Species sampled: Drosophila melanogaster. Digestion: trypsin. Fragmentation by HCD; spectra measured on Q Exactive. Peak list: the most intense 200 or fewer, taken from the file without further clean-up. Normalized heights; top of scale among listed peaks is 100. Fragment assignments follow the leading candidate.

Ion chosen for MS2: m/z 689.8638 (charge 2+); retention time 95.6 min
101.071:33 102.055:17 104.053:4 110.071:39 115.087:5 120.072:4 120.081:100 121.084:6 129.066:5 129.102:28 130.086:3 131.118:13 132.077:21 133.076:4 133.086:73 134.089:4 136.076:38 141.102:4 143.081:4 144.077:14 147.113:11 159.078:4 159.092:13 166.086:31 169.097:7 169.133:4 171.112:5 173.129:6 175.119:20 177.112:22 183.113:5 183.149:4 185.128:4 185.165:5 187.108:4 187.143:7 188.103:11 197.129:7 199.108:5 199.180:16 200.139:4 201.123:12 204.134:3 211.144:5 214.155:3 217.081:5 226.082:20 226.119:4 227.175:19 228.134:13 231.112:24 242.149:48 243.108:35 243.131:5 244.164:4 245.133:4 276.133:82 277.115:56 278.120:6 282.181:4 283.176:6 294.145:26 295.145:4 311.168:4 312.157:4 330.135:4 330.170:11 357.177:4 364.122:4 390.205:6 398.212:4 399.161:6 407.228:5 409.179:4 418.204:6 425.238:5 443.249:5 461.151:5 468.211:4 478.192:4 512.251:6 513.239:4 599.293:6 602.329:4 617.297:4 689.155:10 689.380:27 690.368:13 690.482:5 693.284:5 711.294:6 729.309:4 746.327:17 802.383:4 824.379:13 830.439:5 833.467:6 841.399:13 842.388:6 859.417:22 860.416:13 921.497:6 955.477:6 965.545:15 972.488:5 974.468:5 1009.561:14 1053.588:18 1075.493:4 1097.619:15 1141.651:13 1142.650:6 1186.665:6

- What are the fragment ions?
  166.086 y1 +F, 294.145 y2 +Q, 407.228 y3 +L, 243.108 b2 +NQ, 330.135 b3 +S, 617.297 b6 +SLS, 746.327 b7 +E, 859.417 b8 +L, 972.488 b9 +L, 276.133 y2-H2O, 277.115 y2-NH3, 390.205 y3-NH3, 226.082 b2-NH3, 399.161 b4-H2O, 512.251 b5-H2O, 513.239 b5-NH3, 729.309 b7-NH3, 841.399 b8-H2O, 842.388 b8-NH3, 955.477 b9-NH3, 443.249 int. LSEL, 101.071 immonium Q, 102.055 immonium E, 120.081 immonium F, 121.084 immonium F M+1, 278.120 y2-NH3 M+1, 295.145 y2 M+1, 860.416 b8 M+1

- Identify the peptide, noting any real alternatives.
  1. NQSSLSELLLQF, confident, 99%

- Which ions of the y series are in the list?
  y1, y2 and y3.

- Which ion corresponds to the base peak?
  The m/z 120.081 peak is immonium F, meaning the immonium ion of phenylalanine.

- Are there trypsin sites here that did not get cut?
  None present.

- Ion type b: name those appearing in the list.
  b2, b3, b6, b7, b8 and b9.